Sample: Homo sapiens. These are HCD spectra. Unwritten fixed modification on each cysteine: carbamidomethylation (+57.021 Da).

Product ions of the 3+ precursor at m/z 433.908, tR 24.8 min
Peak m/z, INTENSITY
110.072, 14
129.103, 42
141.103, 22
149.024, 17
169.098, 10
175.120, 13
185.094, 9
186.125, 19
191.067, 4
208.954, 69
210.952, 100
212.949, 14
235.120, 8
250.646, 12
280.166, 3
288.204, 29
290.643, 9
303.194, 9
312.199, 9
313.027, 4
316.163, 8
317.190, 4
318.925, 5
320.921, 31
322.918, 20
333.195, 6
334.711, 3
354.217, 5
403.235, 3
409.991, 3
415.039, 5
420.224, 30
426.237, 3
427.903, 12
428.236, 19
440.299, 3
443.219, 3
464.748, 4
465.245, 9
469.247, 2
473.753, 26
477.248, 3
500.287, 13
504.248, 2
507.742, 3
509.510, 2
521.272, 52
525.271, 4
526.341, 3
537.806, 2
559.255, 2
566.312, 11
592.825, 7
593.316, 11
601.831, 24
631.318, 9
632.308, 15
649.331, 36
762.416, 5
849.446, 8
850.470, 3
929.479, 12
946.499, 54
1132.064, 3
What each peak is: 175.12 = y1+ +R; 333.20 = y3+ +SA; 420.22 = y4+ +S; 521.27 = y5+ +T; 649.33 = y6+ +Q; 762.42 = y7+ +L; 849.45 = y8+ +S; 946.50 = y9+ +P; 473.75 = y9++; 537.81 = y10++ +K; 566.31 = y11++ +G; 601.83 = y12++ +A; 169.10 = b2+ +PA; 354.22 = b4+ +GK; 316.16 = y3-NH3+; 504.25 = y5-NH3+; 631.32 = y6-H2O+; 632.31 = y6-NH3+; 929.48 = y9-NH3+; 464.75 = y9-H2O++; 465.25 = y9-NH3++; 592.83 = y12-H2O++; 593.32 = y12-NH3++; 317.19 = b7-H2O++; 141.10 = a2+; 427.90 = parent-H2O+++; 428.24 = parent-NH3+++; 185.09 = int PS; 186.13 = int GK; 426.24 = int PSLQ
Peptide matches:
1. PAGKPSLQTSSAR	0.99
Modifications: none
Formula: C54H94N18O19
Share of listed intensity explained: 49%
Cleavages seen: 11 of 12
Species: Homo sapiens
Residues the ladder does not order: S11-A12